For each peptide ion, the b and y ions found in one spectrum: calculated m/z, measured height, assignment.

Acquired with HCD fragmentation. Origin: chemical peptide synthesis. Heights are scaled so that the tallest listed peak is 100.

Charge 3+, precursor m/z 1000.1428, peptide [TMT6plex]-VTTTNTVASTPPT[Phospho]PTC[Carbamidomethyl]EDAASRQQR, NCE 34
175.119 <13> (y1)
329.239 <11> (b1)
373.207 <3> (y6++)
408.725 <46> (y7++)
430.286 <5> (b2)
431.236 <4> (y3)
466.239 <5> (y8++)
530.760 <2> (y9++)
531.334 <4> (b3)
610.775 <6> (y10++)
632.382 <4> (b4)
709.826 <100> (y12++)
746.425 <7> (b5)
816.443 <7> (y7)
847.472 <16> (b6)
897.385 <6> (y15++)
946.541 <14> (b7)
1017.578 <14> (b8)
1104.610 <10> (b9)
1205.657 <16> (b10)
1418.644 <4> (y12)

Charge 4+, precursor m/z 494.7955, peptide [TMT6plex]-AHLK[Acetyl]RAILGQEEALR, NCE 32
175.119 <28> (y1)
219.637 <8> (b2++)
288.203 <19> (y2)
293.190 <5> (b5+++)
301.207 <8> (b1)
316.870 <9> (b6+++)
354.564 <31> (b7+++)
359.240 <56> (y3)
392.259 <15> (b8+++)
411.266 <15> (b9+++)
438.266 <16> (b2)
439.282 <10> (b5++)
453.952 <20> (b10+++)
474.801 <25> (b6++)
488.283 <65> (y4)
496.966 <5> (b11+++)
531.343 <80> (b7++)
539.981 <3> (b12+++)
587.885 <54> (b8++)
616.395 <100> (b9++)
617.325 <56> (y5)
680.425 <65> (b10++)
744.946 <19> (b11++)
769.954 <10> (y13++)
802.405 <11> (y7)
809.467 <4> (b12++)

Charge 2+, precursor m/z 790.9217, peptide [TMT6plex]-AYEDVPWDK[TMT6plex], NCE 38
301.207 <44> (b1)
376.276 <94> (y1)
387.721 <1> (y4++)
464.271 <15> (b2)
491.303 <16> (y2)
593.313 <11> (b3)
677.382 <6> (y3)
708.340 <100> (b4)
774.435 <58> (y4)
807.409 <26> (b5)
873.503 <15> (y5)
904.461 <2> (b6)
988.530 <4> (y6)
1090.541 <1> (b7)
1117.573 <2> (y7)
1205.568 <6> (b8)
1280.636 <3> (y8)

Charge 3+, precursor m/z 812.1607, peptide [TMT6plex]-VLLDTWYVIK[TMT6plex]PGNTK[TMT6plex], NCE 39
329.239 <32> (b1)
373.224 <2> (y5++)
376.276 <13> (y1)
442.323 <22> (b2)
477.323 <8> (y2)
551.853 <12> (y6++)
555.407 <11> (b3)
591.366 <4> (y3)
608.395 <11> (y7++)
648.388 <8> (y4)
657.929 <6> (y8++)
670.434 <33> (b4)
739.461 <6> (y9++)
745.441 <100> (y5)
771.481 <22> (b5)
832.500 <4> (y10++)
845.521 <25> (b10++)
883.024 <5> (y11++)
940.538 <4> (y12++)
957.561 <15> (b6)
979.579 <1> (b13++)
997.080 <3> (y13++)
1053.622 <3> (y14++)
1102.698 <11> (y6)
1120.624 <14> (b7)
1215.782 <5> (y7)
1219.692 <10> (b8)
1314.851 <4> (y8)
1332.776 <6> (b9)
1477.914 <2> (y9)

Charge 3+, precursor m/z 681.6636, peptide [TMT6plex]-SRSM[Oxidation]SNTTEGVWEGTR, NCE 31
175.119 <60> (y1)
333.188 <100> (y3)
462.231 <20> (y4)
620.295 <60> (b9++)
648.806 <40> (b10++)
698.340 <60> (b11++)
791.380 <20> (b12++)
804.400 <100> (y7)
855.901 <60> (b13++)
933.442 <60> (y8)
1034.490 <40> (y9)

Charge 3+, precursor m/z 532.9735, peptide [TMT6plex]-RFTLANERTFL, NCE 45
132.102 <33> (y1)
193.639 <83> (b1++)
267.173 <10> (b2++)
279.170 <45> (y2)
317.697 <37> (b3++)
374.239 <34> (b4++)
386.271 <25> (b1)
409.758 <48> (b5++)
466.779 <92> (b6++)
531.301 <100> (b7++)
536.319 <40> (y4)
634.387 <11> (b3)
665.362 <34> (y5)
747.471 <14> (b4)
779.405 <59> (y6)
818.509 <17> (b5)
850.442 <91> (y7)
932.552 <9> (b6)
963.526 <19> (y8)
1061.594 <7> (b7)
1064.573 <9> (y9)
1211.642 <10> (y10)